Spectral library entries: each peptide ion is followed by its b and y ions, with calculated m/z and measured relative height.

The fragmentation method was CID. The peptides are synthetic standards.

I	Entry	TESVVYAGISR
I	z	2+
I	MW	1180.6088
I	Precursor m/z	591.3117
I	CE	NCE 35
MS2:
175.119: 232 y1
231.098: 2690 b2
262.151: 1776 y2
318.130: 734 b3
375.235: 1146 y3
383.216: 57 y7++
417.198: 1636 b4
432.257: 6093 y4
476.267: 367 y9++
503.294: 3708 y5
516.266: 3137 b5
666.357: 9999 y6
679.330: 1294 b6
750.367: 2023 b7
765.425: 8832 y7
807.388: 510 b8
864.494: 1390 y8
920.472: 1176 b9
951.526: 8822 y9
1007.504: 471 b10

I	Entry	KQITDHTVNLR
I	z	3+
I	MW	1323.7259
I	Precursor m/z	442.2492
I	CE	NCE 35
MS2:
129.084: 1478 b2++
175.119: 349 y1
236.150: 68 b4++
251.161: 82 y4++
257.161: 253 b2
288.203: 345 y2
293.663: 40 b5++
301.685: 563 y5++
362.193: 3947 b6++
370.214: 2971 y6++
370.245: 2971 b3
402.246: 1960 y3
412.717: 2983 b7++
427.728: 806 y7++
462.251: 282 b8++
471.293: 52 b4
478.251: 1164 y8++
501.314: 3608 y4
519.272: 113 b9++
534.793: 3154 y9++
575.814: 309 b10++
586.320: 1885 b5
598.823: 9999 y10++
602.362: 4553 y5
723.378: 563 b6
739.421: 255 y6
824.426: 35 b7
854.448: 87 y7
923.495: 13 b8
955.496: 230 y8

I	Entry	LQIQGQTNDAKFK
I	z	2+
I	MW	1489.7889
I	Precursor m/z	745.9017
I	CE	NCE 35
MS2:
242.150: 2314 b2
294.181: 1065 y2
355.234: 964 b3
412.219: 186 y7++
422.276: 422 y3
476.248: 151 y8++
483.293: 1080 b4
493.313: 2195 y4
540.314: 477 b5
568.788: 1035 y10++
599.315: 1047 b11++
608.340: 2279 y5
625.330: 9999 y11++
668.373: 589 b6
672.849: 715 b12++
689.360: 976 y12++
722.383: 1368 y6
769.420: 142 b7
823.431: 2448 y7
883.463: 253 b8
951.489: 1261 y8
998.490: 1661 b9
1008.511: 7524 y9
1069.527: 383 b10
1136.569: 3110 y10
1197.622: 1047 b11
1249.654: 3808 y11
1344.691: 508 b12

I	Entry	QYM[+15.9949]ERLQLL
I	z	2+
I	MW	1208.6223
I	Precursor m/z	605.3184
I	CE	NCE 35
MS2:
245.186: 3137 y2
292.129: 388 b2
362.658: 53 b5++
373.245: 727 y3
386.240: 38 y6++
419.200: 872 b6++
439.165: 262 b3
459.758: 297 y7++
483.229: 2807 b7++
486.329: 615 y4
539.771: 9999 b8++
541.289: 356 y8++
568.207: 451 b4
642.430: 787 y5
724.308: 509 b5
771.472: 797 y6
837.392: 1391 b6
918.508: 1240 y7
965.451: 2956 b7
1078.535: 141 b8
1081.571: 61 y8